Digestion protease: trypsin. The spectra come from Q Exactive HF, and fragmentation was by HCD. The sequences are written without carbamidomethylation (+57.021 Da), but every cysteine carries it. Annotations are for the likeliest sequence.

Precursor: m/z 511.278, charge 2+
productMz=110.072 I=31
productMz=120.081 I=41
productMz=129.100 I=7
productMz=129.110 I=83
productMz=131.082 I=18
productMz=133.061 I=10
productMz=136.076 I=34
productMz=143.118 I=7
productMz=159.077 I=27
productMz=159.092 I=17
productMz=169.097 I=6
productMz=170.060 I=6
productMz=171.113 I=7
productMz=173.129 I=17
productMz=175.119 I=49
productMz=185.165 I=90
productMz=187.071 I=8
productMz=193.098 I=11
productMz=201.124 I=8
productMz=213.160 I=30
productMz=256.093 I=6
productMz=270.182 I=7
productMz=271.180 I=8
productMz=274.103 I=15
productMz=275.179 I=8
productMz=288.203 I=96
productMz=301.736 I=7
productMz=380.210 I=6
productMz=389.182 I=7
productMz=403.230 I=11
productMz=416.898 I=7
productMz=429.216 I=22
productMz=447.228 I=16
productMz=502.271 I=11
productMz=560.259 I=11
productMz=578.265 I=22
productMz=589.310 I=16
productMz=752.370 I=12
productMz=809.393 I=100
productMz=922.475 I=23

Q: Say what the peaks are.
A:
175.119	y1 +R
288.203	y2 +I
403.230	y3 +D
589.310	y4 +W
752.370	y5 +Y
809.393	y6 +G
922.475	y7 +L
213.160	b2 +VL
270.182	b3 +G
271.180	y2-NH3
185.165	a2
502.271	parent-H2O^2+
143.118	internal LG-CO
171.113	internal LG
578.265	internal YWDI
136.076	immonium Y
159.092	immonium W

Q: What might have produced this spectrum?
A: VLGYWDIR
How sure: 0.99

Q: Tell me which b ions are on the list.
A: b2 and b3.

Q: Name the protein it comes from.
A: Glutathione S-transferase Mu 3 (GSTM3, P21266), residues 8 to 15.

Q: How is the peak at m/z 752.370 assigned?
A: m/z 752.370 is y5: the last 5 residues (YWDIR), charge 1+.